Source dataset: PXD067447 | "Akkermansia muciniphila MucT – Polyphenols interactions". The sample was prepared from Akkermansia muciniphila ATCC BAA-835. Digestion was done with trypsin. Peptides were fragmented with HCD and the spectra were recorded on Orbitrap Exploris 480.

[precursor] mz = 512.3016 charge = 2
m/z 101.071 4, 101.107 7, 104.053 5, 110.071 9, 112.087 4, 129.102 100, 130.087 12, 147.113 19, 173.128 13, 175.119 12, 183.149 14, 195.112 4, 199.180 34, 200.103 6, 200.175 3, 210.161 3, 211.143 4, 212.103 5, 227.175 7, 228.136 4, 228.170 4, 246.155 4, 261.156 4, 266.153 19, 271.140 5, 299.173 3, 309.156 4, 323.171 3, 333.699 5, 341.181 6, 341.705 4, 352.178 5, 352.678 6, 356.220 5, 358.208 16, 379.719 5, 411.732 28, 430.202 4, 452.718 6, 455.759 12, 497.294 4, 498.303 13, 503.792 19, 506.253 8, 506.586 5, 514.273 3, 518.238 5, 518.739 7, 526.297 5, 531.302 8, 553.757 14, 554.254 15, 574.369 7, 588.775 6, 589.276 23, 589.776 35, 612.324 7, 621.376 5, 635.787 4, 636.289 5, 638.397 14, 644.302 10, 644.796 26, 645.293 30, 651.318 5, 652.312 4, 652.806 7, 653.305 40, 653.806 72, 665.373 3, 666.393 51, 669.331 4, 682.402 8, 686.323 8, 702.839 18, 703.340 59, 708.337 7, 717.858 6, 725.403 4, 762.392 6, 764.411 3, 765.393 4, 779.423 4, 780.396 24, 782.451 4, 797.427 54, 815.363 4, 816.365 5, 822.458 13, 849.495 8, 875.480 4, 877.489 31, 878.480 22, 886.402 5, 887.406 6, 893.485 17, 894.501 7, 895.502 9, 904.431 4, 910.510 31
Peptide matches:
1. IIDRPAPNK	0.99
Molecular formula: C45H78N14O13
Bond coverage: 7 of 8
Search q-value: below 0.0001
Protein: Alpha-1,3-galactosidase A (glaA, B2UL12)
Location: 378-386
Species: Akkermansia muciniphila
Precursor neutral mass: 1022.589 Da
Peaks accounted for:
129.102,y1-H2O
797.427,y7
666.393,b6
199.180,a2
877.489,b8
910.510,y8
780.396,y7-NH3
503.792,precursor-NH3²⁺
147.113,y1
893.485,y8-NH3
358.208,y3
638.397,a6
498.303,b4
130.087,y1-NH3
455.759,y8²⁺
849.495,a8
682.402,y6
101.107,immonium K
227.175,b2
341.181,y3-NH3
526.297,y5
333.699,b6²⁺
261.156,y2
341.705,y6²⁺
112.087,immonium R-NH3
665.373,y6-NH3